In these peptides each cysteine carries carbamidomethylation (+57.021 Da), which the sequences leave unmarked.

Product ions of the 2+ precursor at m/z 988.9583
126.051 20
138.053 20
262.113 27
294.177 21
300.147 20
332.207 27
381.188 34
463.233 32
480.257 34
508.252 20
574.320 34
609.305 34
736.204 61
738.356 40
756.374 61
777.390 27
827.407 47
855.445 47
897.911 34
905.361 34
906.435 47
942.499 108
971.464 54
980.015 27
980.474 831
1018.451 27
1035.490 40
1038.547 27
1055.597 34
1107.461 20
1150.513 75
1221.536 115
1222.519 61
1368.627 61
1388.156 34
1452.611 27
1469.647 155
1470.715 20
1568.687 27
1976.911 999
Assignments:
y5 574.320
y8 906.435
y9 1035.490
y10 1150.513
y11 1221.536
y12 1368.627
y13 1469.647
b5 508.252
b6 609.305
b7 756.374
b8 827.407
y9-NH3 1018.451
y13-NH3 1452.611
b7-H2O 738.356
p 1976.911
Proposed peptides: {"GFGFVTFADENSMNEAIK": "fairly high"}
Theoretical neutral mass: 1975.8986 Da | Mass error: +1.8 ppm | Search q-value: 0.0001 | Order not fixed by the main ion series: G1-V5, N11-M13, N14-K18

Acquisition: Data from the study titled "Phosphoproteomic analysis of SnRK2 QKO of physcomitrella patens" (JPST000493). Experimental condition: organism: Physcomitrella patens. Proteins were cut into peptides with trypsin. The instrument used was TripleTOF 5600.